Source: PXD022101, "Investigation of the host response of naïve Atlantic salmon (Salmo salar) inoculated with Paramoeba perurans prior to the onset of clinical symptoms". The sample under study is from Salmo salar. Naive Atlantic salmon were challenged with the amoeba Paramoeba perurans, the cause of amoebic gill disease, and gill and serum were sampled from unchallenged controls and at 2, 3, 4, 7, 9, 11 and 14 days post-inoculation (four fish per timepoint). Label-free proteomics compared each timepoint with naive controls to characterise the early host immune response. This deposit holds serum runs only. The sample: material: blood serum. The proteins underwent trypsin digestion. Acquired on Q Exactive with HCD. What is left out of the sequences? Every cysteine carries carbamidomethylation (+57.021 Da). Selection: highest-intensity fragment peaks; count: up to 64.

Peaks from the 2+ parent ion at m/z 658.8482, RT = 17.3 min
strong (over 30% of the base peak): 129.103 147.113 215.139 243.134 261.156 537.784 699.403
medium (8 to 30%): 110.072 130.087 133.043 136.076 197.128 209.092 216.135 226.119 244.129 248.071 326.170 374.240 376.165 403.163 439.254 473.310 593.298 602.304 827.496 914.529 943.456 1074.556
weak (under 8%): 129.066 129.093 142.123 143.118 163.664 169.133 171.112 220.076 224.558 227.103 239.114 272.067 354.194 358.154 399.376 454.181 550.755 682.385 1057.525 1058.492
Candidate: IECSKPEVLNK
Estimated probability: 99%
PTMs: only the fixed ones; Explained intensity: 82%; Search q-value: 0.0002; From protein: EGF-like domain-containing protein (LOC106606371, A0A1S3S0Q1); Residues: 371-381; Species: Salmo salar
Annotated peaks:
- 129.103: y1-H2O
- 130.087: y1-NH3
- 133.043: C(cam) immonium
- 147.113: y1
- 209.092: internal PE-H2O
- 215.139: a2
- 216.135: internal SK
- 220.076: internal CS-CO
- 227.103: internal PE
- 243.134: b2
- 244.129: y2-NH3
- 248.071: internal CS
- 261.156: y2
- 326.170: internal PEV
- 358.154: internal CSK-H2O
- 374.240: y3
- 376.165: internal CSK
- 403.163: b3
- 439.254: internal PEVL
- 473.310: y4
- 537.784: y9++
- 593.298: y10-H2O++
- 602.304: y10++
- 699.403: y6
- 827.496: y7
- 914.529: y8
- 943.456: b8
- 1057.525: y9-NH3
- 1074.556: y9